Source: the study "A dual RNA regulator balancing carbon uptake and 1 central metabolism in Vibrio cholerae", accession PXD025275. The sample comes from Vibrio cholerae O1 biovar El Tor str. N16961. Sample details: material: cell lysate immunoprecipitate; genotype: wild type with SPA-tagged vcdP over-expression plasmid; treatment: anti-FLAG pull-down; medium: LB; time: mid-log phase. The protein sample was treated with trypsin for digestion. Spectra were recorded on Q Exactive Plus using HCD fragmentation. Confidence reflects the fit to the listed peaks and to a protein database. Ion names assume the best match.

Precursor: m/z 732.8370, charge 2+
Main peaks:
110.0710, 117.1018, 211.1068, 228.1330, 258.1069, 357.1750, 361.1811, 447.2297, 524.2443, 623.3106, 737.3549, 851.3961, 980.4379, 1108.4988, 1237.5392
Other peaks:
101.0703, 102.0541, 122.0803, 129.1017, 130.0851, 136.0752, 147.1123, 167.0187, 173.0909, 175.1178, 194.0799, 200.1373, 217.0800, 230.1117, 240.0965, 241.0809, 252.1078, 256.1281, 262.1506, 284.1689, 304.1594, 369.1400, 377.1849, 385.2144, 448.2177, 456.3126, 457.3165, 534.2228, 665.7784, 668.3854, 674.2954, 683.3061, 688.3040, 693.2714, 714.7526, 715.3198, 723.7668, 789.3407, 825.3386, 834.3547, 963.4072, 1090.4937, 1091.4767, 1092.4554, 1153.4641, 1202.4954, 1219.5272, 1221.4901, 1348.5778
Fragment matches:
101.07 → imm(Q)
102.05 → imm(E)
136.08 → imm(Y)
200.14 → a2
211.11 → b2-NH3
228.13 → b2
230.11 → int. QE-CO
240.10 → int. QE-H2O
258.11 → int. QE
304.16 → y2
357.18 → b3
361.18 → y3
524.24 → y4
623.31 → y5
674.30 → y11-H2O²⁺
683.31 → y11²⁺
737.35 → y6
825.34 → b7-NH3
851.40 → y7
963.41 → y8-NH3
980.44 → y8
1090.49 → y9-H2O
1091.48 → y9-NH3
1108.50 → y9
1219.53 → y10-H2O
1237.54 → y10
1348.58 → y11-NH3
Top hit: VQEQENNVYGRE (confident)
Modifications: none | Chemical formula: C60H93N19O24 | Theoretical neutral mass: 1463.6641 Da | Precursor mass error: -3.2 ppm | Taxon: Vibrio cholerae | Precursor neutral mass: 1463.659 Da